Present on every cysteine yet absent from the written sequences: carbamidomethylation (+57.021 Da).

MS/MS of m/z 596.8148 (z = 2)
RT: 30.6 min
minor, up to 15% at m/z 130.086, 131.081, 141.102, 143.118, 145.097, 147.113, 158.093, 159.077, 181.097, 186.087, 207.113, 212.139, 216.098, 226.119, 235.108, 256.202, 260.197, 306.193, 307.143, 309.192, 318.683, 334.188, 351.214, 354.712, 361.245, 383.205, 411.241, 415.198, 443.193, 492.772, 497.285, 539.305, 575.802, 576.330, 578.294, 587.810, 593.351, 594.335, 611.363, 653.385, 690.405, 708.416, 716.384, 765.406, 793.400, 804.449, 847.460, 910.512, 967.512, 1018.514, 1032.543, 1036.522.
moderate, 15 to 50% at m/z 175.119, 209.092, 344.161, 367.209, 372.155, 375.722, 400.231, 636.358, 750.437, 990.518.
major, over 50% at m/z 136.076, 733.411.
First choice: [Gln->pyro-Glu]-QPYAPPRPGAR 0.99
Elemental formula: C54H81N17O14
Mass error: +0.1 ppm
Matched intensity: 77%
Backbone bonds with an ion: 6 of 10
Source protein: Filamin-C (FLNC, Q14315)
Observed mass: 1191.615 Da
Residues whose order the peaks leave open: Q1-P2, P6-R7, P8-A10
Annotated peaks:
immonium Y	136.076
y7-NH3+	733.411
y7-NH3++	367.209
y1+	175.119
y6-NH3+	636.358
y4+	400.231
b2+	209.092
a3+	344.161
y7++	375.722
b3+	372.155
a10+	990.518
y7+	750.437
a2+	181.097
b4+	443.193
y8-NH3+	804.449
b10+	1018.514
y8++	411.241
b7+	793.400
y9-NH3+	967.512
a4+	415.198
y6+	653.385
precursor-H2O++	587.810
y6-NH3++	318.683
y4-NH3+	383.205
y9++	492.772
int(YA-CO)	207.113
a7+	765.406
int(PPR)	351.214
y5-NH3+	539.305
int(YA)	235.108
y1-NH3+	158.093
int(PGA)	226.119

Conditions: Derived from Homo sapiens. Sample details: clinical group: histologically normal; time: fetal; material: heart; extract: SDS-PAGE gel protein fractionation; method: gel fractionation, LTQ Orbitrap Velos; fraction: 05. The peptides result from digestion with trypsin. The peptide ions were fragmented by HCD.